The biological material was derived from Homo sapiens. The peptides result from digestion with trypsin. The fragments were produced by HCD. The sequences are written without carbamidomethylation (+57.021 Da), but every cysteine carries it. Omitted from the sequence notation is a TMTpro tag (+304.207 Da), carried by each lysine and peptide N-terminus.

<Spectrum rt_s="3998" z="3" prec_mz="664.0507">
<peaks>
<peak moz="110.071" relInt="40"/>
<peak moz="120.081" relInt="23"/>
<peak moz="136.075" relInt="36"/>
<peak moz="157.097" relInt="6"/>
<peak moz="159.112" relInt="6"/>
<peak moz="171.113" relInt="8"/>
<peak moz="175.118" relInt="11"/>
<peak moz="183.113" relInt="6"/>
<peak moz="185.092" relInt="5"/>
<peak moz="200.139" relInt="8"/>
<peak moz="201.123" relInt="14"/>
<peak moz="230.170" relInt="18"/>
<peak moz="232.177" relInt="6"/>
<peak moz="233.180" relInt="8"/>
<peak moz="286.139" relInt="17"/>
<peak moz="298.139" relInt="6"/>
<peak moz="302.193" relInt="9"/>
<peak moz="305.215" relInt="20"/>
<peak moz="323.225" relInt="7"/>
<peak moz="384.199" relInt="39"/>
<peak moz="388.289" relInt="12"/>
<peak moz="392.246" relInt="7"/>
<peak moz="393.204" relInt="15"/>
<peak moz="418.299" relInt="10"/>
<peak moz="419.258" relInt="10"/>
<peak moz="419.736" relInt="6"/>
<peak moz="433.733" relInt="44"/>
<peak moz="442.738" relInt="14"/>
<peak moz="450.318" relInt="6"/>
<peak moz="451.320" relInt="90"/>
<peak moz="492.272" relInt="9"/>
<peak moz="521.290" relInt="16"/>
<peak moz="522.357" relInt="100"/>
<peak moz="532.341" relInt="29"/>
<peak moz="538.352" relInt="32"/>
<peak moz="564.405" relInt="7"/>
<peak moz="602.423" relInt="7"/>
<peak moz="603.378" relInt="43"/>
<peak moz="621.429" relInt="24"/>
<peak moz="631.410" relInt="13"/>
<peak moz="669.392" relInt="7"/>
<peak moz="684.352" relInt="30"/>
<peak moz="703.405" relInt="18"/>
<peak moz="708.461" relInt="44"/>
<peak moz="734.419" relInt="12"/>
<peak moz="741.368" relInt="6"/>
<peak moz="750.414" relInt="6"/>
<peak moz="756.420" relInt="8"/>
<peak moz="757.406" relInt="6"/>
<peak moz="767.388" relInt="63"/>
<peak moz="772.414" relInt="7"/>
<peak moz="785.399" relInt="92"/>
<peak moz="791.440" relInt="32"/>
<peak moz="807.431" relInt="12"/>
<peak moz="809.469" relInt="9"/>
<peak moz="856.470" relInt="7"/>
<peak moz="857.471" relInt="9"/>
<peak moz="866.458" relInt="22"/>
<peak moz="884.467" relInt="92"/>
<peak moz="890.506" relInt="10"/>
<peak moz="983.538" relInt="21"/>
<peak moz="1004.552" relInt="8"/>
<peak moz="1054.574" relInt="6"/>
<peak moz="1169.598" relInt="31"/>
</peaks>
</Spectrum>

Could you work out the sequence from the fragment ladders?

Precursor m/z = 664.0507, charge = 3+, neutral mass = 1989.130 Da.

y fragments, read from the C-terminus, starting with one water and one proton (19.018):
y1 451.320: +432.302 = K(+304.21)
y2 522.357: +71.037 = A
y3 621.429: +99.072 = V
y4 708.461: +87.032 = S
Subtract the last y ion from the whole peptide (MH+): 1281.68 = a stretch that the mass alone does not identify

For the b series, read from the N-terminus and start from a proton (1.007):
b1 392.246: +391.239 = S with the terminal +304.21
b2 521.290: +129.044 = E
b3 684.352: +163.062 = Y
b4 785.399: +101.047 = T
b5 884.467: +99.068 = V
b6 983.538: +99.071 = V
b7 1054.574: +71.036 = A
b8 1169.598: +115.024 = D

Joining the ladders at b 1169.598 and y 708.461: 113.09 = L/I

The matching peptide is SEYTVVADISVAK; 1989.128 Da is its calculated mass. Note that the steps do not separate L from I.

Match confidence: 99%
Ion assignments: 522.357 -> y2, 785.399 -> b4, 884.467 -> b5, 451.320 -> y1, 767.388 -> b4-H2O, 708.461 -> y4, 603.378 -> y9++, 136.075 -> Y immonium, 791.440 -> y12-NH3++, 1169.598 -> b8, 684.352 -> b3, 621.429 -> y3, 866.458 -> b5-H2O, 983.538 -> b6, 305.215 -> tag ion, 286.139 -> int VAD, 521.290 -> b2, 201.123 -> int TV, 171.113 -> int VA, 856.470 -> a5, 392.246 -> b1, 183.113 -> int TV-H2O, 757.406 -> a4, 1054.574 -> b7